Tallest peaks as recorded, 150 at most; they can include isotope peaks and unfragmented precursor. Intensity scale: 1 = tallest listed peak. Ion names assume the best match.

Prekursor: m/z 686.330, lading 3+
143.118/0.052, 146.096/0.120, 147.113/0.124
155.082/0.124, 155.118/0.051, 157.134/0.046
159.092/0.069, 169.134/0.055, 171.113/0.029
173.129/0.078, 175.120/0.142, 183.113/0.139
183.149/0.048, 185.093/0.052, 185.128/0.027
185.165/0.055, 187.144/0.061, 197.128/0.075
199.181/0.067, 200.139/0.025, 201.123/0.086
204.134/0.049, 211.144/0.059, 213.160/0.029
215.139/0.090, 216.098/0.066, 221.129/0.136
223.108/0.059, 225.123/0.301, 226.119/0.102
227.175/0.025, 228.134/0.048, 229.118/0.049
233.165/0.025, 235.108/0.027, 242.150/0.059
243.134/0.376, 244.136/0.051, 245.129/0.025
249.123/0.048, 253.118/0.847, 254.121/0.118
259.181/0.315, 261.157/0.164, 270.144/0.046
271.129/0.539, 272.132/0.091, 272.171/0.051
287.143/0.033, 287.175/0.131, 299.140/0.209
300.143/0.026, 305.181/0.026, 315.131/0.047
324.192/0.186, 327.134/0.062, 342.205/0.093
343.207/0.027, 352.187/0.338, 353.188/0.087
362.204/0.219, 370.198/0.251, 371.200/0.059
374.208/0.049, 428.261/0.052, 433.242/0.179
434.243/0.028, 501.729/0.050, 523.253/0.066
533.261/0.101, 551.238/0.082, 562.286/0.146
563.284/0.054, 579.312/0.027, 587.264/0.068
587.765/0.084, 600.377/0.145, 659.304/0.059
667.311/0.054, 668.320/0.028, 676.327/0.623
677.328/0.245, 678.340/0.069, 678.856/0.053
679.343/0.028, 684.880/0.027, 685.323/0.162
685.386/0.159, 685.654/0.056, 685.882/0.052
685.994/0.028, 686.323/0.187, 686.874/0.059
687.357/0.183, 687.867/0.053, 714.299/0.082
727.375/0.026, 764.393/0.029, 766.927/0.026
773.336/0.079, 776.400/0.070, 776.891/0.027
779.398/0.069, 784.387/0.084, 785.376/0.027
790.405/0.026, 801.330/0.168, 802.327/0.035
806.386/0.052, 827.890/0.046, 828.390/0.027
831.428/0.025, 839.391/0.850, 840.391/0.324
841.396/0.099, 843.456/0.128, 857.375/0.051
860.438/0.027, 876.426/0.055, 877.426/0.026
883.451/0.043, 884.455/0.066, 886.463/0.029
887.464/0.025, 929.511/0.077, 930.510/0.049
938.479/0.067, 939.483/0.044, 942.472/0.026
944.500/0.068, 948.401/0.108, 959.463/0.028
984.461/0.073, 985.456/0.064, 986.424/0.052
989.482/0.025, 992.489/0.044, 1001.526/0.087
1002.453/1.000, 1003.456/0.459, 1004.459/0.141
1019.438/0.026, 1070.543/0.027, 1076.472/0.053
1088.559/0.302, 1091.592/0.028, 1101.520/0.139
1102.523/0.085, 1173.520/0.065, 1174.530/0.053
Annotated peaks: y1 at 175.120 | a2 at 221.129 | y2-NH3 at 245.129 | b2 at 249.123 | y5 at 551.238 | y11²⁺ at 587.264 | y11²⁺ M+1 at 587.765 | prec³⁺ at 686.323 | y6 at 714.299 | b8-H2O at 779.398 | y7 at 801.330 | y7 M+1 at 802.327 | y16²⁺ at 827.890 | y16²⁺ M+1 at 828.390 | y17²⁺ at 876.426 | b9 at 884.455 | y8 at 948.401 | y9 at 1019.438 | y10 at 1076.472 | y11 at 1173.520 | y11 M+1 at 1174.530
What it could be:
  TFGPPPSLSPGAFSYS[Formyl]SSSR (confidence 10%)
  TFGPPPSLSPGAFSYSS[Formyl]SSR (confidence 10%)
  TFGPPPSLSPGAFSYSSS[Formyl]SR (confidence 10%)
  TFGPPPSLSPGAFSYSSSS[Formyl]R (confidence 10%)
Positional isomers that this scan does not fully resolve.
Precursor neutral mass: 2055.968 Da

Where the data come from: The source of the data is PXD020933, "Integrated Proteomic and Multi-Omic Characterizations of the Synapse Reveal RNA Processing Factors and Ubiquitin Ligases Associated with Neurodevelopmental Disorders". Species listed for the study: Homo sapiens and Mus musculus. Sample conditions: strain: hiPSC-derived induced neurons; material: induced neurons; time: 3 weeks; extract: postsynaptic density fraction. Enzyme used for proteolysis: trypsin. For these measurements the instrument was Q Exactive and fragmentation was done by HCD.